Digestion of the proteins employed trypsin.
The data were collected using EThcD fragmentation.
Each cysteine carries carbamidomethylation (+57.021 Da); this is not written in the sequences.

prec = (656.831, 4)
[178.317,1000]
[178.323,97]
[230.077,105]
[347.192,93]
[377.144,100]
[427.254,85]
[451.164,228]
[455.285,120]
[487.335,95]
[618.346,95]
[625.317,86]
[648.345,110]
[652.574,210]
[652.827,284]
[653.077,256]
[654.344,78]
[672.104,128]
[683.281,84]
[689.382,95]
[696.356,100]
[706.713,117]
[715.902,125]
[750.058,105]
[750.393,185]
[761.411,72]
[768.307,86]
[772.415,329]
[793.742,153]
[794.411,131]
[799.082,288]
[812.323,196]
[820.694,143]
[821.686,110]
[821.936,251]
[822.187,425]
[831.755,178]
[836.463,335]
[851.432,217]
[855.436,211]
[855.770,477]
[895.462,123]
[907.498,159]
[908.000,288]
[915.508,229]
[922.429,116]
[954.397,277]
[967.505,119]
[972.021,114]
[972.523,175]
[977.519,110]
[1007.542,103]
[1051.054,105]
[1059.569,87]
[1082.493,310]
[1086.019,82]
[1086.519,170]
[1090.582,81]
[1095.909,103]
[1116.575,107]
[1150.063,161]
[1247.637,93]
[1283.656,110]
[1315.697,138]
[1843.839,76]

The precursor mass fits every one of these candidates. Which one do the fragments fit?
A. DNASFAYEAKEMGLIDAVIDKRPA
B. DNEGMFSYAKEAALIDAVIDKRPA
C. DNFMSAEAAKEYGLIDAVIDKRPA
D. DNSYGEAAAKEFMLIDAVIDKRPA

C fits best.

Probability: 0.99
Marked peaks: 230.077 b(2)+ | 377.144 b(3)+ | 427.254 z(8)++ | 455.285 z(4)+ | 648.345 z(18)+++ | 652.574 parent-NH3++++ | 652.827 parent-NH3++++ 13C | 653.077 parent-NH3++++ 13C2 | 683.281 c(6)+ | 715.902 y(13)++ | 750.058 y(21)+++ | 750.393 y(21)+++ 13C | 772.415 z(14)++ | 793.742 z(22)+++ | 799.082 y(22)+++ | 812.323 c(7)+ | 831.755 z(23)+++ | 836.463 z(15)++ | 851.432 c(23)+++ | 907.498 z(17)++ | 908.000 z(17)++ 13C | 915.508 y(17)++ | 922.429 c(17)++ | 954.397 c(9)+ | 972.021 z(18)++ | 972.523 z(18)++ 13C | 1007.542 z(19)++ | 1051.054 z(20)++ | 1082.493 c(10)+ | 1086.019 c(20)++ | 1086.519 c(20)++ 13C | 1116.575 z(21)++ | 1150.063 c(21)++ | 1843.839 c(17)+